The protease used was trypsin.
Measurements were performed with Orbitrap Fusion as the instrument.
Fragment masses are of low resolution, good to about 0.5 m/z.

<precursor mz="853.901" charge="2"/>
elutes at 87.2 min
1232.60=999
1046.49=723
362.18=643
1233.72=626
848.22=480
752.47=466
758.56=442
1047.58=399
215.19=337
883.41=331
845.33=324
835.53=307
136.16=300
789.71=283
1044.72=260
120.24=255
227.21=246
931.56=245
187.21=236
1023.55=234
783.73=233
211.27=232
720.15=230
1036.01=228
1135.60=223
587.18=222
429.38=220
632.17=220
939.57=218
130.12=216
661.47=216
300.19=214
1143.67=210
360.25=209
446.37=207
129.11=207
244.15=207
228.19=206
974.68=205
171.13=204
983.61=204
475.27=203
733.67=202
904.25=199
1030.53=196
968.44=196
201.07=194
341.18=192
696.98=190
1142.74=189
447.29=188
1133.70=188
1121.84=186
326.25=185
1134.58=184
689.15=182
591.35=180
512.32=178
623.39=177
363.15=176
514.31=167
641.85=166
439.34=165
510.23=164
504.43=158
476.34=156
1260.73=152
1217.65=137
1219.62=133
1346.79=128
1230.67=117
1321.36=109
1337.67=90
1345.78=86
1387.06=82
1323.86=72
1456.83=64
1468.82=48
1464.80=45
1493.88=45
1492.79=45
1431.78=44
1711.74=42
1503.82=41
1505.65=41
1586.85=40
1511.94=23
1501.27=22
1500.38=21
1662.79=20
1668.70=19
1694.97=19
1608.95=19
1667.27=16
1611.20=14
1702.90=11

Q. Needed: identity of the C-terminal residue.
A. It is lysine (K).

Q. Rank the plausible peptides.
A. VDFIWYYEDVETK (99%)

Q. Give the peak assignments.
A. 120.24 -> Imm-F | 129.11 -> y1-H2O | 130.12 -> y1-NH3 | 136.16 -> Imm-Y | 187.21 -> a2 | 215.19 -> b2 | 362.18 -> b3 | 363.15 -> b3 M+1 | 475.27 -> b4 | 591.35 -> y5 | 661.47 -> b5 | 845.33 -> precursor-H2O++ | 883.41 -> y7 | 1046.49 -> y8 | 1047.58 -> y8 M+1 | 1232.60 -> y9 | 1233.72 -> y9 M+1 | 1345.78 -> y10 | 1431.78 -> a11 | 1492.79 -> y11 | 1493.88 -> y11 M+1

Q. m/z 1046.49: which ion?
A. The peak at m/z 1046.49 is the ion y8, which here means the last 8 residues (YYEDVETK), charge 1+.

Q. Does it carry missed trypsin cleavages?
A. The peptide contains none.